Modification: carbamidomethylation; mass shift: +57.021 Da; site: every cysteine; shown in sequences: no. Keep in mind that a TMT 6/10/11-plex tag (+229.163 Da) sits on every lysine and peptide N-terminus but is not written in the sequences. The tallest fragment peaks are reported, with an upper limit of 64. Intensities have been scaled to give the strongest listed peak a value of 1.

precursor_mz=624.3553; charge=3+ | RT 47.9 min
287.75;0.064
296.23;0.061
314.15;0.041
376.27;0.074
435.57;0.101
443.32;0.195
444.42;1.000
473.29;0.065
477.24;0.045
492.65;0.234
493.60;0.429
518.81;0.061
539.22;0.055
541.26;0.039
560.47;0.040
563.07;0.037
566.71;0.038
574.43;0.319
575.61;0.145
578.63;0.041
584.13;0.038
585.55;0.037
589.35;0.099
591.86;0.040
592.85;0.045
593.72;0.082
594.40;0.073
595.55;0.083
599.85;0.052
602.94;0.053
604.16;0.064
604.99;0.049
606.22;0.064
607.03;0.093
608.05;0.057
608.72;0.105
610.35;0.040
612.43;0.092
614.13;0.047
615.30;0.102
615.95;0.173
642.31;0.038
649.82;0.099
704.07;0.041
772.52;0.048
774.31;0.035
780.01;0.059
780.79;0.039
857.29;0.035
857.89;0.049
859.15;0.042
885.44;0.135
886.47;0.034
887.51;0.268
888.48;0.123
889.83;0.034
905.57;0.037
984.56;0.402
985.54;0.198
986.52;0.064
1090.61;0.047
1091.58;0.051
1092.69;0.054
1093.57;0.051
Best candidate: EGDQLIVPSEPTK [99%]
Modifications: only the fixed ones; Chemical formula: C77[13C]8H141N17[15N]2O27; Mass error: -0.7 ppm; Explained intensity: 58%; Measured neutral mass: 1870.044 Da; Stretches of unproven order: E1-Q4, P8-E10
Peaks accounted for: y1 = 376.27, b6 2+ = 443.32, y6 2+ = 444.42, y2 = 477.24, b7 2+ = 492.65, y7 2+ = 493.60, y3 = 574.43, y3 iso1 = 575.61, y9 2+ = 607.03, b4-NH3 = 642.31, b10 2+ = 649.82, b6 = 885.44, b6 iso1 = 886.47, y6 = 887.51, y6 iso1 = 888.48, b7 = 984.56, b7 iso1 = 985.54

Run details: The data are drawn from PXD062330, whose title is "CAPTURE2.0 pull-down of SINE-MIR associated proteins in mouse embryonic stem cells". This one is from Mus musculus. The study asks which proteins associate with MIR (a SINE transposable element family) in mouse embryonic stem cells. Cell lines expressing biotinylated dCas9 with MIR-targeting sgRNAs were used for CAPTURE2.0 biotin pull-down, and the captured proteins were quantified by TMT-labelled mass spectrometry, with the conditions multiplexed in one run. Experimental condition: strain: embryonic stem cells; material: cells; extract: CAPTURE2.0 biotin pull-down (biotinylated dCas9 with MIR-targeting sgRNAs). Digest: trypsin. The instrument in this experiment was Orbitrap Eclipse; ions were fragmented by CID. Fragment tolerance: 0.5 m/z.